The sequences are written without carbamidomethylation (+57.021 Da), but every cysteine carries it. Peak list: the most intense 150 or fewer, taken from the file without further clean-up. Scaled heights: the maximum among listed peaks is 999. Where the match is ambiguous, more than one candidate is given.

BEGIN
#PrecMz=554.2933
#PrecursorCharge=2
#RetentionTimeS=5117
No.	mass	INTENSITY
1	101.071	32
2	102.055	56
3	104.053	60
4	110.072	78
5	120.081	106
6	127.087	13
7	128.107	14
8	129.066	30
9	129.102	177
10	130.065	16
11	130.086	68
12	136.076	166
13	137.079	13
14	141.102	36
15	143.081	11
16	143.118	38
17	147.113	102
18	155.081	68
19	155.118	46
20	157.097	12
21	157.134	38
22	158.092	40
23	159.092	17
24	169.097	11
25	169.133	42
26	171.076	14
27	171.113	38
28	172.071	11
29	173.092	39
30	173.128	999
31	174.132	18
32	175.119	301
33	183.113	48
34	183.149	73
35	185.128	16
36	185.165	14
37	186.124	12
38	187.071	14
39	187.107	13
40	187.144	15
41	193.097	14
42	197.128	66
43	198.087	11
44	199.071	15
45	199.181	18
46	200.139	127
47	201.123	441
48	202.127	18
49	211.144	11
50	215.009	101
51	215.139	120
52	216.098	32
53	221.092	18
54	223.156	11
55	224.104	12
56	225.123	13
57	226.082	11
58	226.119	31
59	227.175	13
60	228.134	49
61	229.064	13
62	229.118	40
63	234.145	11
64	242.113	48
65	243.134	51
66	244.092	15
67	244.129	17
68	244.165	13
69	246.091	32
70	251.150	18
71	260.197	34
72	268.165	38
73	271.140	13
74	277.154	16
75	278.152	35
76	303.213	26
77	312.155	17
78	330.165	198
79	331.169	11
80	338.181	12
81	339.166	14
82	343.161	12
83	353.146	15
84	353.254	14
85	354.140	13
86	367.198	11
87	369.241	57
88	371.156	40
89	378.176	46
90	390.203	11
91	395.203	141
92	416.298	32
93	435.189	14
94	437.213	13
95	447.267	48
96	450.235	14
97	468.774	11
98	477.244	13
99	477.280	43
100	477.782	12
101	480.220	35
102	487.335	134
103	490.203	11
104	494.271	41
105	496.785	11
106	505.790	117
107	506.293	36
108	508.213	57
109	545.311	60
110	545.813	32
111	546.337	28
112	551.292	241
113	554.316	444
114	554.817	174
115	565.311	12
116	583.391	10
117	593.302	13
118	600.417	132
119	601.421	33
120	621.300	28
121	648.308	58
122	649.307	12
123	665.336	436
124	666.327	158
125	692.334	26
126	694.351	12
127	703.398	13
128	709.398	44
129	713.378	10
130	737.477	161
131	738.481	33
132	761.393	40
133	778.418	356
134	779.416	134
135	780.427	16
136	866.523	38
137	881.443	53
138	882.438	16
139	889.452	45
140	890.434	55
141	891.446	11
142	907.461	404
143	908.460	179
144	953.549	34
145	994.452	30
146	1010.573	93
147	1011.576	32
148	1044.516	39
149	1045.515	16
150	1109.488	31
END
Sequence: SLEINGVGYR (99%)
Modifications: none | Calculated mass: 1106.5720 Da | Mass error: +0.0 ppm | Share of listed intensity explained: 54% | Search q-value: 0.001 | Measured neutral mass: 1106.572 Da | Order taken from the database: S1-L2
Fragment annotation:
- 175.12: y1
- 338.18: y2
- 395.20: y3
- 494.27: y4
- 551.29: y5
- 665.34: y6
- 778.42: y7
- 907.46: y8
- 201.12: b2
- 330.17: b3
- 713.38: b7
- 158.09: y1-NH3
- 378.18: y3-NH3
- 477.24: y4-NH3
- 648.31: y6-NH3
- 761.39: y7-NH3
- 889.45: y8-H2O
- 890.43: y8-NH3
- 183.11: b2-H2O
- 312.16: b3-H2O
- 173.13: a2
- 129.10: GV-CO internal
- 157.10: GV internal
- 172.07: NG internal
- 193.10: GY-CO internal
- 200.14: IN-CO internal
- 215.14: LE-CO internal
- 221.09: GY internal
- 225.12: LE-H2O internal
- 228.13: IN internal
- 243.13: LE internal
- 271.14: NGV internal
- 102.06: imm E
- 136.08: imm Y
- 137.08: imm Y 13C
- 174.13: a2 13C
- 202.13: b2 13C
- 331.17: b3 13C
- 649.31: y6-NH3 13C
- 779.42: y7 13C
- 908.46: y8 13C

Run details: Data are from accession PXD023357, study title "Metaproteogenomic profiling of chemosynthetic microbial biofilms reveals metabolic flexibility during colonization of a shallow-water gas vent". The sample: organism: microbial mat metagenome (Epsilon- and Gammaproteobacteria); material: filamentous microbial biofilm; setting: shallow-water marine gas vent, about 3 m depth; extract: total protein, Laemmli buffer and urea, in-gel trypsin digest; method: label-free nanoLC-MS/MS, C18, Q Exactive HF, data-dependent acquisition. The peptides result from digestion with trypsin.